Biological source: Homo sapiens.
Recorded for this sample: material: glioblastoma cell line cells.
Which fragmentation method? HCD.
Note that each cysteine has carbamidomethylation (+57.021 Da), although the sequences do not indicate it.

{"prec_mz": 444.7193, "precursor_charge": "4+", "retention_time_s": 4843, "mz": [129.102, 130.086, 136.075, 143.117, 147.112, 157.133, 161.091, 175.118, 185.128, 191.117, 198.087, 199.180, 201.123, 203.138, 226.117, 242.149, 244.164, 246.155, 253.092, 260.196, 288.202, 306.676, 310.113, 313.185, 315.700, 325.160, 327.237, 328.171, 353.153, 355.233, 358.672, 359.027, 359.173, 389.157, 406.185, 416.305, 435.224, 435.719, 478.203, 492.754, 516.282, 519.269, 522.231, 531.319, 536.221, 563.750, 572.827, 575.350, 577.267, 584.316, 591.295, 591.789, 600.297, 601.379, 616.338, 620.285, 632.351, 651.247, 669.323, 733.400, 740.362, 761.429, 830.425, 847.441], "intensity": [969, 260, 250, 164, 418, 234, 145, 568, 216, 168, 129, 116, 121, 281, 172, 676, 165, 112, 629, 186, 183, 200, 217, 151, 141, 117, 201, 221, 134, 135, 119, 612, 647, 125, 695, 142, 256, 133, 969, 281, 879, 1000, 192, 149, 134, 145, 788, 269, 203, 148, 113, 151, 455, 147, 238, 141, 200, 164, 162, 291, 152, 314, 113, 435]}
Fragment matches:
* 175.118 = y1 +R
* 246.155 = y2 +A
* 406.185 = y3 +C
* 519.269 = y4 +I
* 632.351 = y5 +I
* 733.400 = y6 +T
* 847.441 = y7 +N
* 492.754 = y8²⁺ +H
* 600.297 = y11²⁺ +SGA
* 253.092 = b2 +DH
* 310.113 = b3 +G
* 478.203 = b5 +PA
* 577.267 = b6 +V
* 522.231 = b11²⁺
* 591.295 = y11-H2O²⁺
* 591.789 = y11-NH3²⁺
* 389.157 = b4-H2O
* 563.750 = b12-H2O²⁺
* 226.117 = internal GPA
* 353.153 = internal HNT
Candidate peptides: {"DHGPAVSGAHNTIICAR": "99%"}
Modified residues: only the fixed ones
Molecular formula: C73H118N26O24S
Monoisotopic mass: 1774.8533 Da
Error: -2.9 ppm
Intensity explained: 38%
Protein: ATP-citrate synthase (ACLY, P53396)
Species: Homo sapiens
Order not shown by the fragments: D1-H2, P4-A5, S7-A9